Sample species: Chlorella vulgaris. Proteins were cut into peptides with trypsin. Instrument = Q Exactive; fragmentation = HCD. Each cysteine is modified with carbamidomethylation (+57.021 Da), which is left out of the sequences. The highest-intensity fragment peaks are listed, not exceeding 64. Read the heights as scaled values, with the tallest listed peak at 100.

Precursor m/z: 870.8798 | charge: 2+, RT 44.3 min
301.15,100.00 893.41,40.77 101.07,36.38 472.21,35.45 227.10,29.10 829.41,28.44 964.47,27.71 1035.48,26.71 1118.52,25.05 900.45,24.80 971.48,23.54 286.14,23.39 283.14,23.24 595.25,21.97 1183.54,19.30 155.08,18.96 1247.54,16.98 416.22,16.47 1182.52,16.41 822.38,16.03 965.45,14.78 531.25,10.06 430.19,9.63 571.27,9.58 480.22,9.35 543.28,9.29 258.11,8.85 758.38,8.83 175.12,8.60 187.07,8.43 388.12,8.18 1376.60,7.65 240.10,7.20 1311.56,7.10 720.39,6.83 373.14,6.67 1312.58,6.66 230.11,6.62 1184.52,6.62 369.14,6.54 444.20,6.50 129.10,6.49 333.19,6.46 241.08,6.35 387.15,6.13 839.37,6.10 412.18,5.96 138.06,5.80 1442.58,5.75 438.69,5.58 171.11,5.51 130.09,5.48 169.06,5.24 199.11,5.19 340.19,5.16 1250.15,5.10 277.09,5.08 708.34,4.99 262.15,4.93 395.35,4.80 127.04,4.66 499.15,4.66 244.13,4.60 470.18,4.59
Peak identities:
101.07	immonium Q
155.08	b2-H2O
175.12	y1
230.11	internal TQ
240.10	internal QE-H2O
258.11	internal QE
262.15	y2
277.09	internal EM[Oxidation]
283.14	b3-H2O
301.15	b3
333.19	y3
369.14	internal QEE-H2O
387.15	internal QEE
412.18	b4-H2O
416.22	y4-CH4SO
430.19	b4
480.22	y4
531.25	y5-CH4SO
595.25	y5
708.34	y6
758.38	y7-CH4SO
822.38	y7
829.41	y8-CH4SO
893.41	y8
900.45	y9-CH4SO
1035.48	y10
1182.52	y11
1311.56	y12
1376.60	y13-CH4SO
Possible peptides:
- ATQEEM[Oxidation]AAANIDM[Oxidation]ASR, near certain
Chemical formula: C67H113N21O29S2; Calculated mass: 1739.7454 Da; Precursor mass error: -0.2 ppm; Bonds covered: 12 of 15; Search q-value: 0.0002; Protein: NADH dehydrogenase [ubiquinone] 1 beta subcomplex subunit 7 (D9Q98_005028, A0A9D4TNB3); Position in protein: 11-26; Taxon: Chlorella vulgaris; Stretches of unproven order: A1-Q3